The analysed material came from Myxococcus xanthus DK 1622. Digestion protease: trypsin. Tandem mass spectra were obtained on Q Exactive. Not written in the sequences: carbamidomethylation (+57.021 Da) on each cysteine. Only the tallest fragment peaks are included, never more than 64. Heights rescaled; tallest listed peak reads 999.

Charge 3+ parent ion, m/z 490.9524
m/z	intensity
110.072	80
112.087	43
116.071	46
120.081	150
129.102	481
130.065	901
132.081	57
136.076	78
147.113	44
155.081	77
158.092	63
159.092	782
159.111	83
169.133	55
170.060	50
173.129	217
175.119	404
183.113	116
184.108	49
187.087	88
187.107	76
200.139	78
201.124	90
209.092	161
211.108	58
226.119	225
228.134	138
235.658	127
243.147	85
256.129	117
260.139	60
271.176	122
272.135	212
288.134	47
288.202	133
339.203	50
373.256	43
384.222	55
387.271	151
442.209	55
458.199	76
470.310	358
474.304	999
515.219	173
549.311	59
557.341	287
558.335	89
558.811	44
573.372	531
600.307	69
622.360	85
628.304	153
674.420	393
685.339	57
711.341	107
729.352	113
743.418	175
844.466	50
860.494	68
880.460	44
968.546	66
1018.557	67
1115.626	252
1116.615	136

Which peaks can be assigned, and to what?
| m/z | ion |
|---|---|
| 175.119 | y1 |
| 288.202 | y2 |
| 387.271 | y3 |
| 474.304 | y4 |
| 573.372 | y5 |
| 674.420 | y6 |
| 860.494 | y7 |
| 1115.626 | y10 |
| 622.360 | y11++ |
| 228.134 | b2 |
| 158.092 | y1-NH3 |
| 271.176 | y2-NH3 |
| 549.311 | y10-H2O++ |
| 211.108 | b2-NH3 |
| 339.203 | b3-NH3 |
| 880.460 | b8-H2O |
| 200.139 | a2 |
| 155.081 | internal-PG |
| 159.111 | internal-VS-CO |
| 173.129 | internal-TV-CO |
| 183.113 | internal-TV-H2O |
| 187.107 | internal-VS |
| 201.124 | internal-TV |
| 243.147 | internal-NK |
| 256.129 | internal-PGT |
| 260.139 | internal-TW-CO |
| 288.134 | internal-TW |
| 384.222 | internal-KPGT |
| 442.209 | internal-PGTW |
| 112.087 | immonium R-NH3 |
| 159.092 | immonium W |

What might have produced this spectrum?
* LNKPGTWTVSVLR	high